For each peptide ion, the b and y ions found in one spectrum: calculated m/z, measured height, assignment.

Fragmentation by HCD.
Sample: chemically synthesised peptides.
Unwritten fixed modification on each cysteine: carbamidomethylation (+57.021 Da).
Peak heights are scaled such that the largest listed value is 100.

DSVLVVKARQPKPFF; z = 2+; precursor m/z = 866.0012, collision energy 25
302.135|16.7 b3
410.207|66.7 y3
415.219|33.3 b4
514.287|33.3 b5
661.401|100.0 b12++
783.462|33.3 b14++
808.488|33.3 y14++
990.552|33.3 y8
1096.647|33.3 b10
1118.647|33.3 y9
1217.715|33.3 y10
1321.795|50.0 b12

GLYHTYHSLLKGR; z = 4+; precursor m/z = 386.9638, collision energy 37
171.113|7.0 b2
175.119|38.0 y1
232.140|51.0 y2
237.163|3.0 y4++
293.705|3.0 y5++
337.221|10.0 y6++
360.235|75.0 y3
404.560|9.0 y10+++
405.751|37.0 y7++
473.319|94.0 y4
487.283|8.0 y8++
537.806|8.0 y9++
586.404|50.0 y5
673.436|100.0 y6
810.494|23.0 y7
973.558|8.0 y8
1074.605|4.0 y9

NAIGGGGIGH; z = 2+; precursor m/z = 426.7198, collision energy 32
156.077|69.0 y1
186.087|82.0 b2
213.098|88.0 y2
299.171|30.0 b3
326.182|16.0 y3
383.204|14.0 y4
440.225|10.0 y5
497.247|18.0 y6
554.268|100.0 y7
667.352|35.0 y8

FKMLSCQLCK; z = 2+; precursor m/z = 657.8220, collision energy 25
147.113|13.0 y1
276.171|48.0 b2
307.143|14.0 y2
407.211|19.0 b3
420.228|4.0 y3
520.295|11.0 b4
548.286|4.0 y4
584.288|28.0 y9++
607.327|3.0 b5
708.317|11.0 y5
795.349|43.0 y6
908.433|42.0 y7
1008.501|9.0 b8
1039.473|100.0 y8
1168.531|11.0 b9

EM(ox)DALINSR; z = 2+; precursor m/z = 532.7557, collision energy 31
175.119|6.0 y1
262.151|11.0 y2
277.085|7.0 b2
376.194|62.0 y3
392.112|4.0 b3
463.149|4.0 b4
468.234|2.0 y8++
489.278|100.0 y4
576.233|2.0 b5
602.362|78.0 y5
673.399|32.0 y6
788.426|87.0 y7

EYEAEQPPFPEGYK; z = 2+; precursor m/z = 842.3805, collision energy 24
147.113|1.0 y1
293.113|6.0 b2
367.198|3.0 y3
422.156|9.0 b3
467.737|2.0 y8++
493.193|6.0 b4
593.293|17.0 y5
622.235|9.0 b5
740.361|1.0 y6
750.294|13.0 b6
837.414|7.0 y7
847.347|1.0 b7
934.467|100.0 y8
1062.526|7.0 y9
1091.468|3.0 b9
1191.568|8.0 y10
1262.605|8.0 y11
1391.648|3.0 y12

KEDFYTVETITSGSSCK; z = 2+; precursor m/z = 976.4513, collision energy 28
373.172|50.0 b3
520.240|25.0 b4
538.229|50.0 y5
625.261|50.0 y6
683.304|50.0 b5
726.309|100.0 y7
883.420|75.0 b7
940.440|75.0 y9
1012.462|25.0 b8
1069.483|100.0 y10
1168.551|50.0 y11
1269.599|100.0 y12
1432.662|50.0 y13

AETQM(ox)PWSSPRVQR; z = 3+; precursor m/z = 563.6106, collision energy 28
175.119|2.0 y1
201.087|21.0 b2
302.135|4.0 b3
371.720|3.0 y6++
415.236|5.0 y7++
430.193|2.0 b4
508.275|3.0 y8++
556.802|100.0 y9++
577.229|4.0 b5
630.319|51.0 y10++
694.349|18.0 y11++
744.872|49.0 y12++
809.394|2.0 y13++

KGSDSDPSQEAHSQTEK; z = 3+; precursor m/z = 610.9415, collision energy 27
147.113|10.0 y1
400.698|10.0 y7++
590.242|60.0 b6
592.294|20.0 y5
620.265|10.0 b12++
621.291|100.0 y11++
722.321|10.0 y13++
729.353|20.0 y6
800.390|10.0 y7
842.856|20.0 b16++
851.861|50.0 y16++

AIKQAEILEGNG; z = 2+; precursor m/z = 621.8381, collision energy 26
185.128|14.0 b2
190.082|32.0 y2
247.104|33.0 y3
313.223|5.0 b3
321.184|2.0 b6++
376.146|35.0 y4
377.727|8.0 b7++
434.269|12.0 b8++
441.282|13.0 b4
489.230|46.0 y5
498.790|13.0 b9++
512.319|19.0 b5
527.301|8.0 b10++
584.322|6.0 b11++
602.314|14.0 y6
641.362|43.0 b6
731.357|4.0 y7
754.446|100.0 b7
802.394|2.0 y8
867.530|65.0 b8
930.453|3.0 y9
996.572|48.0 b9
1053.594|22.0 b10
1058.548|26.0 y10

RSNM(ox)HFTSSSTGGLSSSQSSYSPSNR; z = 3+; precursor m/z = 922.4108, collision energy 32
175.119|9.0 y1
321.642|7.0 b5++
395.177|19.0 b6++
445.701|19.0 b7++
473.247|66.0 y4
489.217|12.0 b8++
505.219|8.0 b4
532.733|15.0 b9++
560.279|52.0 y5
642.278|34.0 b5
655.283|11.0 b12++
683.794|100.0 b13++
723.342|25.0 y6
740.336|16.0 b14++
783.852|26.0 b15++
789.346|24.0 b6
810.374|52.0 y7
827.368|15.0 b16++
890.394|17.0 b7
897.406|83.0 y8
978.429|10.0 b19++
1025.465|25.0 y9
1064.458|9.0 b9
1112.497|44.0 y10
1199.529|52.0 y11
1286.561|69.0 y12
1399.645|16.0 y13
1456.666|13.0 y14
1479.665|11.0 b14
1513.688|17.0 y15

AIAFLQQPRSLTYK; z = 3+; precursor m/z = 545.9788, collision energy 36
147.113|44.0 y1
185.128|91.0 b2
256.166|26.0 b3
310.176|42.0 y2
411.224|14.0 y3
432.751|6.0 y7++
496.780|7.0 y8++
524.308|2.0 y4
560.809|29.0 y9++
611.340|6.0 y5
617.351|58.0 y10++
690.885|40.0 y11++
726.404|65.0 y12++
767.441|5.0 y6
864.494|100.0 y7
992.552|49.0 y8
1120.611|47.0 y9
1233.695|25.0 y10

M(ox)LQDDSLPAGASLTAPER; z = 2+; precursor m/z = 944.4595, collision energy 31
175.119|4.0 y1
261.127|7.0 b2
389.185|7.0 b3
401.214|9.0 y3
472.251|5.0 y4
504.212|3.0 b4
535.285|2.0 y11++
573.299|4.0 y5
619.239|4.0 b5
686.383|2.0 y6
706.271|4.0 b6
773.415|6.0 y7
819.355|1.0 b7
901.474|9.0 y9
972.511|4.0 y10
1069.564|100.0 y11
1182.648|7.0 y12
1269.680|9.0 y13
1384.707|5.0 y14
1499.734|11.0 y15
1627.792|5.0 y16